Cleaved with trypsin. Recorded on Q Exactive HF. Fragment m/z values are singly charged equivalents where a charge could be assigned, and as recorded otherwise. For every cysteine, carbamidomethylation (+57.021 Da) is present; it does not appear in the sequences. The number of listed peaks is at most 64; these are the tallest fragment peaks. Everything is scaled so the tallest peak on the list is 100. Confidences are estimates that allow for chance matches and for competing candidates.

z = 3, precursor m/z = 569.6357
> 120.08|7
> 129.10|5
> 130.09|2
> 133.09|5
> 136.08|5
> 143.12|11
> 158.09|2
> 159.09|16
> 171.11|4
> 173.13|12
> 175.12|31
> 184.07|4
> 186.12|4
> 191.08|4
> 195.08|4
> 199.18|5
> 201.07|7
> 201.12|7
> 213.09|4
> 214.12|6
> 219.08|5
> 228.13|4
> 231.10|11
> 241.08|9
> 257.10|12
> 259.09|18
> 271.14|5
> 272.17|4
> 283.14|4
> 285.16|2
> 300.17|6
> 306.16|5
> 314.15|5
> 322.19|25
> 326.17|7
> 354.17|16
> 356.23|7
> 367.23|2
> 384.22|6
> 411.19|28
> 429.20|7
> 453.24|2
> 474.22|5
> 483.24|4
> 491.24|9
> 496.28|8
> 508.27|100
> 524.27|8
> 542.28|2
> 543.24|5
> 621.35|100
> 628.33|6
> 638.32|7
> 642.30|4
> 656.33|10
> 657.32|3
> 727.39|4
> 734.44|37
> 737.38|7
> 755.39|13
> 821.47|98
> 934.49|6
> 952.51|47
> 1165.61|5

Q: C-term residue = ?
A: The residue is arginine (R).

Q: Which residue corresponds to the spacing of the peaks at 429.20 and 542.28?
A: The spacing comes out at 113.08. That corresponds to leucine or isoleucine (L/I), residue mass 113.08.

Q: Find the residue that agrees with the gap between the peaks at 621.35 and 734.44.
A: Gap 113.09: leucine or isoleucine (L/I), residue mass 113.08.

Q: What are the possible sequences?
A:
  EEIGIGGVMSLLWFR 0.99

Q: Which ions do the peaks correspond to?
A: 120.08 -> imm F; 143.12 -> IG-CO internal; 158.09 -> y1-NH3; 159.09 -> imm W; 171.11 -> IG internal; 173.13 -> SL-CO internal; 175.12 -> y1; 191.08 -> MS-CO internal; 201.07 -> MS-H2O internal; 201.12 -> SL internal; 214.12 -> GGV internal; 219.08 -> MS internal; 228.13 -> GIG internal; 231.10 -> a2; 241.08 -> b2-H2O; 259.09 -> b2; 285.16 -> GIGG internal; 322.19 -> y2; 354.17 -> b3-H2O; 411.19 -> b4-H2O; 429.20 -> b4; 491.24 -> y3-NH3; 508.27 -> y3; 524.27 -> b5-H2O; 542.28 -> b5; 621.35 -> y4; 638.32 -> b7-H2O; 656.33 -> b7; 734.44 -> y5; 737.38 -> b8-H2O; 755.39 -> b8; 821.47 -> y6; 934.49 -> y7-H2O; 952.51 -> y7; 1165.61 -> y10

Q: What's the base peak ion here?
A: That peak, m/z 508.27, is y3: the last 3 residues (WFR), charge 1+.

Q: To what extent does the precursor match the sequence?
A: The calculated m/z is 569.6360, so the error is -0.5 ppm.